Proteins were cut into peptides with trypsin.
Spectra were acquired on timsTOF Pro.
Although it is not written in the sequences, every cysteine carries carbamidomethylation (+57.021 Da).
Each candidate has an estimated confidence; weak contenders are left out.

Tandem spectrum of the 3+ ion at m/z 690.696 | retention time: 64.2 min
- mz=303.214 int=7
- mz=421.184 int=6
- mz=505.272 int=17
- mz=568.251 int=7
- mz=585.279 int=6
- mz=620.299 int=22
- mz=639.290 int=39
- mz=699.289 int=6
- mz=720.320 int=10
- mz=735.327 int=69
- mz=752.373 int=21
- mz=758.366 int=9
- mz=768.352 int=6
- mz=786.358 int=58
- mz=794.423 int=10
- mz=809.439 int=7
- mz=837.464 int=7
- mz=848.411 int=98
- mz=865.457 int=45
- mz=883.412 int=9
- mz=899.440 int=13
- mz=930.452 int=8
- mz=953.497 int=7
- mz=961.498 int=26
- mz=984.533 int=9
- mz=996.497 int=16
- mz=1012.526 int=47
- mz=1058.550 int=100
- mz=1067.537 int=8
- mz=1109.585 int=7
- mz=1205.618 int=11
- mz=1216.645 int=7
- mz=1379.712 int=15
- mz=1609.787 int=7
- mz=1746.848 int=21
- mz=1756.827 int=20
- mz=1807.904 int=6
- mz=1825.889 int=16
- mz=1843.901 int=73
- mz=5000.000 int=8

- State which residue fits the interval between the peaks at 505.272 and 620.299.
  The gap comes to 115.027. The residue that fits is aspartate (D), residue mass 115.027.

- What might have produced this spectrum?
  IIPHGEFAFPIIDDSDRK
Assignment confidence: high, 99%

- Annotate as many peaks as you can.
  y2 (303.214), int PHGE (421.184), y4 (505.272), int PHGEF (568.251), y5 (620.299), int PHGEFA (639.290), y6 (735.327), b7 (794.423), a8 (837.464), y7 (848.411), b8 (865.457), y8 (961.498), a9 (984.533), b9 (1012.526), y9 (1058.550), b10 (1109.585), y10 (1205.618), y14 (1609.787), y15 (1746.848), y16-H2O (1825.889), y16 (1843.901)

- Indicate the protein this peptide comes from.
  Thioredoxin domain-containing protein (EDS130_LOCUS20785, A0A814KRI7, Adineta ricciae), residues 101 to 118 (other genes whose proteins hold it: 1).

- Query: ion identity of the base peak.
  At m/z 1058.550: y9, corresponding to the last 9 residues (PIIDDSDRK), charge 1+.

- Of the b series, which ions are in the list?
  b7, b8, b9 and b10.

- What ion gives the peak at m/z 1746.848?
  The peak at m/z 1746.848 belongs to y15, i.e. the last 15 residues (HGEFAFPIIDDSDRK), charge 1+.